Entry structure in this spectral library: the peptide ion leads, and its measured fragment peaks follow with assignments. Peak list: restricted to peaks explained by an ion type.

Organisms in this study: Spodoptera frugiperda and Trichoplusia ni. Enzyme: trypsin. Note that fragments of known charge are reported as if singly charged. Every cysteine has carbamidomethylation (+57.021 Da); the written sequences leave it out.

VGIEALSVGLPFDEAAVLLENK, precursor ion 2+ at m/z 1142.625
1. (201.087, 4.7) <internal EA>
2. (261.155, 8.6) <y2>
3. (300.157, 6.2) <internal GIE>
4. (371.193, 19.5) <internal GIEA>
5. (390.198, 5.1) <y3>
6. (470.262, 9.4) <b5>
7. (503.284, 9.7) <y4>
8. (616.370, 27.9) <y5>
9. (715.434, 9.8) <y6>
10. (786.466, 7.4) <y7>
11. (1345.689, 100.0) <y12>
12. (1515.802, 59.3) <y14>
13. (1614.891, 8.7) <y15>
14. (1701.917, 17.0) <y16>
Reliability: near certain, 99%

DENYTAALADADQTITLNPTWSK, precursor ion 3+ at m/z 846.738
1. (157.134, 6.6) <internal AL-CO>
2. (185.129, 9.4) <internal AL>
3. (187.072, 9.9) <internal AD>
4. (187.145, 9.9) <internal TI-CO>
5. (215.139, 6.9) <internal TI>
6. (217.082, 15.1) <a2>
7. (226.119, 6.5) <internal TAA-H2O>
8. (234.145, 12.7) <y2>
9. (244.094, 10.2) <internal EN>
10. (244.129, 7.3) <internal TAA>
11. (245.077, 27.1) <b2>
12. (300.157, 7.5) <internal LAD>
13. (359.120, 32.0) <b3>
14. (373.138, 6.9) <internal ADAD>
15. (420.224, 22.9) <y3>
16. (494.190, 7.1) <a4>
17. (522.183, 11.3) <b4>
18. (600.313, 9.7) <y5-H2O>
19. (618.326, 91.4) <y5>
20. (676.260, 8.4) <b6-H2O>
21. (677.247, 7.2) <b6-NH3>
22. (715.334, 12.5) <y6-NH3>
23. (732.370, 51.2) <y6>
24. (748.281, 12.1) <b7-NH3>
25. (765.303, 16.9) <b7>
26. (878.388, 7.9) <b8>
27. (946.500, 100.0) <y8>
28. (1059.587, 41.1) <y9>
29. (1160.635, 32.3) <y10>
Reliability: near certain, 99%

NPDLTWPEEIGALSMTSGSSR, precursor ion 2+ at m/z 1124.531
1. (212.103, 6.3) <b2>
2. (213.088, 2.9) <internal PD>
3. (310.102, 2.8) <b3-NH3>
4. (326.170, 2.9) <internal PDL>
5. (327.132, 2.9) <b3>
6. (440.215, 7.1) <b4>
7. (493.237, 1.9) <y5>
8. (523.253, 7.8) <b5-H2O>
9. (524.241, 3.5) <b5-NH3>
10. (541.260, 6.1) <b5>
11. (710.316, 2.0) <b6-NH3>
12. (812.356, 2.4) <y8>
13. (1053.500, 13.7) <y11>
14. (1166.586, 7.0) <y12>
15. (1295.622, 2.3) <y13>
16. (1521.724, 100.0) <y15>
17. (1707.804, 18.0) <y16>
18. (1808.854, 7.0) <y17>
Reliability: near certain, 99%